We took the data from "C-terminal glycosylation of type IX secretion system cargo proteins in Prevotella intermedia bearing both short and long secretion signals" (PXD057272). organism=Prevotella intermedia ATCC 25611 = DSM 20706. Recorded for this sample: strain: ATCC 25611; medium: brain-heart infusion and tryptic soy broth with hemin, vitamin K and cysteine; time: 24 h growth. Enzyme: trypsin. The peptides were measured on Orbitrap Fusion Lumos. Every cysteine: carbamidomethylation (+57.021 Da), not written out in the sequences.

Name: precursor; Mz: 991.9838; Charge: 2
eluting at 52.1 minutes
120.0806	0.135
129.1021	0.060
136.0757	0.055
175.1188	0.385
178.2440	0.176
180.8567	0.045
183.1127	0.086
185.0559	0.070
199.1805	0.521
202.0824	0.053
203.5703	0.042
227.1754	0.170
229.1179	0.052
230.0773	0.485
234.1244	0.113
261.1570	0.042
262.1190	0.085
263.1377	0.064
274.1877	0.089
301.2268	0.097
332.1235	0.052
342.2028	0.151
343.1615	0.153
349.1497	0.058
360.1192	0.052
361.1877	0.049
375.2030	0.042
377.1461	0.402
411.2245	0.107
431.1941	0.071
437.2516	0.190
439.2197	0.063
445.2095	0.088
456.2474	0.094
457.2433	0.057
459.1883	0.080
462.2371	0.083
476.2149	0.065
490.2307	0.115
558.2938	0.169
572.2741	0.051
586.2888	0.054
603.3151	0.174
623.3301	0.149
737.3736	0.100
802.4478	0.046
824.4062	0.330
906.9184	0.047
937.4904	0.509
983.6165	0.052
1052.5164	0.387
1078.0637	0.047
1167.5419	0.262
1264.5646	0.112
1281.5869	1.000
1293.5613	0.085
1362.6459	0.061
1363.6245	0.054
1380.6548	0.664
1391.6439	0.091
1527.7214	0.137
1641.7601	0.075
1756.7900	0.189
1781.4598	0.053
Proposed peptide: LIDNFVNDDLSNWYVR
Assignment confidence: secure
Formula: C90H131N23O28 | Share of listed intensity explained: 80% | Bond coverage: 14 of 15 | Protein: Isoleucine--tRNA ligase (ileS, A0AAD1BKA8) | Position in protein: 896-911 | Protein's organism: Prevotella intermedia | Neutral mass: 1981.953 Da | Order not shown by the fragments: none
Annotation:
| m/z | ion |
|---|---|
| 120.0806 | immonium F |
| 136.0757 | immonium Y |
| 175.1188 | y1 |
| 199.1805 | a2 |
| 202.0824 | internal SN |
| 227.1754 | b2 |
| 229.1179 | internal ID |
| 230.0773 | internal DN |
| 234.1244 | internal NF-CO |
| 262.1190 | internal NF |
| 263.1377 | internal YV |
| 274.1877 | y2 |
| 342.2028 | b3 |
| 343.1615 | internal IDN |
| 361.1877 | internal NFV |
| 377.1461 | internal DNF |
| 437.2516 | y3 |
| 439.2197 | b4-NH3 |
| 456.2474 | b4 |
| 476.2149 | internal DNFV |
| 490.2307 | internal IDNF |
| 586.2888 | b5-NH3 |
| 603.3151 | b5 |
| 623.3301 | y4 |
| 737.3736 | y5 |
| 824.4062 | y6 |
| 937.4904 | y7 |
| 1052.5164 | y8 |
| 1167.5419 | y9 |
| 1264.5646 | y10-NH3 |
| 1281.5869 | y10 |
| 1362.6459 | y11-H2O |
| 1363.6245 | y11-NH3 |
| 1380.6548 | y11 |
| 1527.7214 | y12 |
| 1641.7601 | y13 |
| 1756.7900 | y14 |